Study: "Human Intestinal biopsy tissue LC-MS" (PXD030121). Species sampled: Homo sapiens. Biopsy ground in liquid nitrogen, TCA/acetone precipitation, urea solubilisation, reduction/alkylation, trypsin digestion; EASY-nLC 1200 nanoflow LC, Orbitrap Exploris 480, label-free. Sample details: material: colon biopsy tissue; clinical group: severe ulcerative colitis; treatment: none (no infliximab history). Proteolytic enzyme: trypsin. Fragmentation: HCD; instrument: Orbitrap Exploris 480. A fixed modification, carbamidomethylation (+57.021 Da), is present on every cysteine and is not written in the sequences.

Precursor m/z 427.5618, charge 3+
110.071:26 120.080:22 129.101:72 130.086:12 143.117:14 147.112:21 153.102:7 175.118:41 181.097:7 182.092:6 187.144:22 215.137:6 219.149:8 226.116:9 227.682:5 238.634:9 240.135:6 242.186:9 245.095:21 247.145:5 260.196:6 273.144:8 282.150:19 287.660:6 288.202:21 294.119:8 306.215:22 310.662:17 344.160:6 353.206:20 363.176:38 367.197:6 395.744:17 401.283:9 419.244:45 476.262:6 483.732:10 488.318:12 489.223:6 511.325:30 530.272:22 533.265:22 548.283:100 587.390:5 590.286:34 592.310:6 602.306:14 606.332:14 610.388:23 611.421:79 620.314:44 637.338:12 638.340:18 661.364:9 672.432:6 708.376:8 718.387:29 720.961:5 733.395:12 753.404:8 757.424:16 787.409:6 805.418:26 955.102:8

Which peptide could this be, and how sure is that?
PQHLSGLEMIR
Certainty: 99%

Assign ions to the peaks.
immonium H at 110.07; y1 at 175.12; b3 2+ at 182.09; b2 at 226.12; b4 2+ at 238.63; b5-H2O 2+ at 273.14; b5 2+ at 282.15; y2 at 288.20; b6 2+ at 310.66; b3 at 363.18; b7 2+ at 367.20; y3 at 419.24; b4 at 476.26; y4-H2O at 530.27; y4 at 548.28; y10 2+ at 592.31; b6-H2O at 602.31; b6 at 620.31; y5 at 661.36; y6 at 718.39; b7 at 733.40; y7-H2O at 787.41; y7 at 805.42

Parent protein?
RNA 3'-terminal phosphate cyclase (RTCA, O00442), residues 50 to 60.

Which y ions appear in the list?
y1, y2, y3, y4, y5, y6, y7 and y10.

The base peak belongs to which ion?
Peak m/z 548.283 -> y4: the last 4 residues (EMIR), charge 1+.